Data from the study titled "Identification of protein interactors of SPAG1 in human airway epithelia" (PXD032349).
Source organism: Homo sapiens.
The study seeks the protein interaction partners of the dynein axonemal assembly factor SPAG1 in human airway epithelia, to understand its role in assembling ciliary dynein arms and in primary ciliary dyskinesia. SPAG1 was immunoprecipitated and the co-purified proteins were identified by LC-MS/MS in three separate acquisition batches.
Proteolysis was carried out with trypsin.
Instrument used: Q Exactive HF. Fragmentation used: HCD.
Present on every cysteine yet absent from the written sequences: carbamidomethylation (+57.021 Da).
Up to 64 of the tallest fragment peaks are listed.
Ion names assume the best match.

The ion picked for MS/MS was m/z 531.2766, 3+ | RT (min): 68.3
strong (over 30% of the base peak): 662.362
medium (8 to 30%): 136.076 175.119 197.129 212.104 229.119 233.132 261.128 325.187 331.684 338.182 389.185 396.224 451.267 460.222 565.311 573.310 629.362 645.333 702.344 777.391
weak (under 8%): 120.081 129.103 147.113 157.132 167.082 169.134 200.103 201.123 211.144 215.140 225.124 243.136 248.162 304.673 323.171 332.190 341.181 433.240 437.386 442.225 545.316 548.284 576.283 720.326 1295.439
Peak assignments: {"136.08": "immonium Y", "175.12": "y_1", "197.13": "b_2-CH4SO", "200.10": "int(QA)", "201.12": "int(LD-CO)", "212.10": "int(PN)", "215.14": "int(LE-CO)", "225.12": "int(LE-H2O)", "229.12": "int(LD)", "233.13": "a_2", "243.14": "int(LE)", "261.13": "b_2", "323.17": "y_5-NH3(2+)", "325.19": "b_3-CH4SO", "331.68": "y_5(2+)", "338.18": "y_2", "389.19": "b_3", "396.22": "b_4-CH4SO", "451.27": "y_3", "460.22": "b_4", "548.28": "y_4-NH3", "565.31": "y_4", "573.31": "b_5", "645.33": "y_5-NH3", "662.36": "y_5", "702.34": "b_6", "777.39": "y_6"}
Putative IDs:
* M(+15.99)IQALELDPNLYR | firm
Modified residues: oxidation on M1
Formula: C70H114N18O22S
Theoretical neutral mass: 1590.8076 Da
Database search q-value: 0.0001
Neutral mass: 1590.808 Da